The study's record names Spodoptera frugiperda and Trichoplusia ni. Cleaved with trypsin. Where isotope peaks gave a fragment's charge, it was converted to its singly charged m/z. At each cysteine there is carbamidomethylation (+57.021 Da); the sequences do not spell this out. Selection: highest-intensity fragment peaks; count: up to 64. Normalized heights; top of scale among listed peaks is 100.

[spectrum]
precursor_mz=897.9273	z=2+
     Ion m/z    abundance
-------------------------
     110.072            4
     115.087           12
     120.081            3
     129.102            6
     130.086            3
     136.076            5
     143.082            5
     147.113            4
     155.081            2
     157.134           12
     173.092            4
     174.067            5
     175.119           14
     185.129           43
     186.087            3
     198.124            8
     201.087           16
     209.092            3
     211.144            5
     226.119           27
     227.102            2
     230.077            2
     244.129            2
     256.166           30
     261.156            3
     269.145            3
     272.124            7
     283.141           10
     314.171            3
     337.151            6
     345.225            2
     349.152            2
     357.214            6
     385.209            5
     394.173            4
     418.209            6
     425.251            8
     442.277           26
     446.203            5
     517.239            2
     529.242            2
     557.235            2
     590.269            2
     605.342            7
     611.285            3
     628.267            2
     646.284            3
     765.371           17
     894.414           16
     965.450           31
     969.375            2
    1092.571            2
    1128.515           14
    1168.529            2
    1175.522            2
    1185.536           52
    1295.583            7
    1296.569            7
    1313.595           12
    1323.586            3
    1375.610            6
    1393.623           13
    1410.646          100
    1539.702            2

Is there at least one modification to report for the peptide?
Negative.

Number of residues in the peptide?
Number of residues: 16.

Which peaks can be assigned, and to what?
175.12	y(1) +R
345.23	y(3) +GL
442.28	y(4) +P
605.34	y(5) +Y
765.37	y(6) +C
894.41	y(7) +E
965.45	y(8) +A
1128.52	y(9) +Y
1185.54	y(10) +G
1313.60	y(11) +Q
1410.65	y(12) +P
1539.70	y(13) +E
185.13	b(2) +LA
256.17	b(3) +A
385.21	b(4) +E
425.25	y(4)-NH3
1295.58	y(11)-H2O
1296.57	y(11)-NH3
1393.62	y(12)-NH3
157.13	a(2)
357.21	a(4)
115.09	internal AA-CO
143.08	internal AA
155.08	internal PG
173.09	internal AE-CO
186.09	internal QG
198.12	internal PQ-CO
201.09	internal AE
209.09	internal EP-H2O
226.12	internal PQ
227.10	internal EP
272.12	internal AAE
283.14	internal PQG
349.15	internal QGY
446.20	internal PQGY
517.24	internal PQGYA
646.28	internal PQGYAE
136.08	imm(Y)

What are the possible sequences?
- LAAEPQGYAECYPGLR (99%)

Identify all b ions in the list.
b2, b3 and b4.

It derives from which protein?
Protein Red (LOC118274850, A0A9R0EXP3, Spodoptera frugiperda), residues 377 to 392; the same sequence is also encoded elsewhere (other genes: 2).

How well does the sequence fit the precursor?
Using the theoretical m/z of 897.9276, one obtains an error of -0.3 ppm.